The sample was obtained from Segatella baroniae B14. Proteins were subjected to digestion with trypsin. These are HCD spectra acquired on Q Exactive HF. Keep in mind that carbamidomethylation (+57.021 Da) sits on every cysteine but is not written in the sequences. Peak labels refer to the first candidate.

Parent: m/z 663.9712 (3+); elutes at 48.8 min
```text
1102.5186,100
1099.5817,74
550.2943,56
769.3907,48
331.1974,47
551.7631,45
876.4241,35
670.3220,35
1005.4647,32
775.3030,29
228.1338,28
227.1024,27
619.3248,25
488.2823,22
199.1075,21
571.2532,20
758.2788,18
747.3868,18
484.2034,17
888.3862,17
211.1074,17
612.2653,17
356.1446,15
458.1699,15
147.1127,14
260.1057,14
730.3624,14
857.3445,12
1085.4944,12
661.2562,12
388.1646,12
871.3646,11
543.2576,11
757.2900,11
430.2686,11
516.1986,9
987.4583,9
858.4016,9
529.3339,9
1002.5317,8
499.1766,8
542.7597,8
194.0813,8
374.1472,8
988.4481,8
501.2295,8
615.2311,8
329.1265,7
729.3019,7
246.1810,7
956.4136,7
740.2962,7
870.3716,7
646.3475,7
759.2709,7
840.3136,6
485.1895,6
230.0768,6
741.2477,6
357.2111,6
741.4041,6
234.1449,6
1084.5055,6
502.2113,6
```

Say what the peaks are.
147.1127 (y1 +K), 246.1810 (y2 +V), 488.2823 (y4 +NQ), 619.3248 (y5 +M), 747.3868 (y6 +Q), 876.4241 (y7 +E), 1005.4647 (y8 +E), 1102.5186 (y9 +P), 551.7631 (y9²⁺), 260.1057 (b2 +MQ), 388.1646 (b3 +Q), 661.2562 (b6 +GTD), 775.3030 (b7 +N), 888.3862 (b8 +L), 357.2111 (y3-NH3), 987.4583 (y8-H2O), 988.4481 (y8-NH3), 1084.5055 (y9-H2O), 1085.4944 (y9-NH3), 542.7597 (y9-H2O²⁺), 757.2900 (b7-H2O), 758.2788 (b7-NH3), 870.3716 (b8-H2O), 871.3646 (b8-NH3), 199.1075 (PE-CO internal), 227.1024 (PE internal), 228.1338 (NL internal), 230.0768 (DN internal), 356.1446 (PEE internal), 374.1472 (QMN internal), 484.2034 (PEEQ internal), 502.2113 (QMNQ internal)

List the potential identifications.
MQQGTDNLPEEQMNQVK
P(correct): 99%

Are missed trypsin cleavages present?
None were missed.

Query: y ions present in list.
y1, y2, y4, y5, y6, y7, y8 and y9.

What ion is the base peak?
m/z 1102.5186 is assigned as y9, that is, the last 9 residues (PEEQMNQVK), charge 1+.

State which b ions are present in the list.
b2, b3, b6, b7 and b8.